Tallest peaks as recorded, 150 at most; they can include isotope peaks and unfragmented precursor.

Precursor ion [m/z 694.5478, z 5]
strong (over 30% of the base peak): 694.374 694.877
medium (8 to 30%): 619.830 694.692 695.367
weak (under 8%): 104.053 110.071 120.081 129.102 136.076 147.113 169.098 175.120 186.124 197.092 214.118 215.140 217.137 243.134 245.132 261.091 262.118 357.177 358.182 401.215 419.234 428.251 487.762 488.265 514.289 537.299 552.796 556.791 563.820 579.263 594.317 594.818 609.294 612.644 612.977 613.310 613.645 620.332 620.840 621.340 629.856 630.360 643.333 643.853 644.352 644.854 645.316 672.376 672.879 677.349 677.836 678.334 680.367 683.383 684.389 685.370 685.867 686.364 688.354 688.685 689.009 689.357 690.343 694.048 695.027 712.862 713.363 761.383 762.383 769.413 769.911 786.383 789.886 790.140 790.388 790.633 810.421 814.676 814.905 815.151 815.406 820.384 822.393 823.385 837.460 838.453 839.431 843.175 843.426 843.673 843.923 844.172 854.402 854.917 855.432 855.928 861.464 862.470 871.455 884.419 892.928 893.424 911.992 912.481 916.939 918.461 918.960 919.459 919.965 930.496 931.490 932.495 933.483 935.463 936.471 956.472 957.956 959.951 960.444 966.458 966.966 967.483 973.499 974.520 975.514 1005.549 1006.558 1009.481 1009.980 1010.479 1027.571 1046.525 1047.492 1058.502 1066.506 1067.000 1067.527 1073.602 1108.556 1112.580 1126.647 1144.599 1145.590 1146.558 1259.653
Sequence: VNVSQDMGDRRGQANVGFLADPSYTRPVYGAK
Chance of being right: 90%
Formula: C149H234N46O48S | Mass error: +0.6 ppm | Intensity explained: 13% | Species: Akkermansia muciniphila | Neutral mass: 3467.703 Da
Peak annotations: y1 (147.11); y5 (537.30); y11^2+ (619.83); y12^2+ (677.35); y13^2+ (712.86); y14^2+ (769.41); y16^2+ (871.46); b2 (214.12); b17^2+ (892.93); b18^2+ (966.46); y1-H2O (129.10); y17-NH3^2+ (912.48); b2-NH3 (197.09); b17-NH3^2+ (884.42); b18-NH3^2+ (957.96); a2 (186.12); imm M (104.05); imm F (120.08); imm Y (136.08); y11^2+ 13C (620.33); y13^2+ 13C (713.36); y14^2+ 13C (769.91); b17^2+ 13C (893.42); b18^2+ 13C (966.97)

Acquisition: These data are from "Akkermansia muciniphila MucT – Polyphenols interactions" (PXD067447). Sampled organism(s): Akkermansia muciniphila ATCC BAA-835. Recorded for this sample: strain: MucT (ATCC BAA-835); material: cells; medium: basal medium; treatment: vehicle control; time: 21 h. The protease used was trypsin. Mass spectrometer: Orbitrap Exploris 480. Fragmentation method: HCD.